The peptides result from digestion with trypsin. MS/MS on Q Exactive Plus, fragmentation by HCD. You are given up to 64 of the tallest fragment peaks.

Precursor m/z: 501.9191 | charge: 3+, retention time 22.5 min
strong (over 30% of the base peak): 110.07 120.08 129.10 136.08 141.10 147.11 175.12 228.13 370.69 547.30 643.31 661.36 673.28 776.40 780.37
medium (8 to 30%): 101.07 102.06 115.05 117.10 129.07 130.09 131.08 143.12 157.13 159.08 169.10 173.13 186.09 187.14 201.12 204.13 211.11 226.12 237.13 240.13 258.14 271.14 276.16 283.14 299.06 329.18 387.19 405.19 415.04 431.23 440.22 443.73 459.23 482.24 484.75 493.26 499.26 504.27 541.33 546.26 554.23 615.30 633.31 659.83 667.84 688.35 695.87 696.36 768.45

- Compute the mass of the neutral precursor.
  Taking the proton mass 1.00728 off the m/z and then multiplying by 3 gives 1502.735 Da.

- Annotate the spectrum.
  y1 = 147.11 | y2 = 276.16 | y3 = 405.19 | y4 = 504.27 | y5 = 633.31 | y6 = 780.37 | b2 = 169.10 | b5 = 482.24 | y1-H2O = 129.10 | y1-NH3 = 130.09 | y2-H2O = 258.14 | y3-H2O = 387.19 | y5-H2O = 615.30 | a2 = 141.10 | internal-PQG = 283.14 | Imm-Q = 101.07 | Imm-E = 102.06 | Imm-F = 120.08

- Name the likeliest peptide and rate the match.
  APQGQK(gg)FEVEEK, 99%

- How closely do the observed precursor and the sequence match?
  The error is -0.7 ppm, given a calculated m/z of 501.9195.

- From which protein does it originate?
  Cytochrome P450, family 706, subfamily A, polypeptide 1 (CYP706A1, F4JLY4), residues 519 to 530 (other genes whose proteins hold it: 8).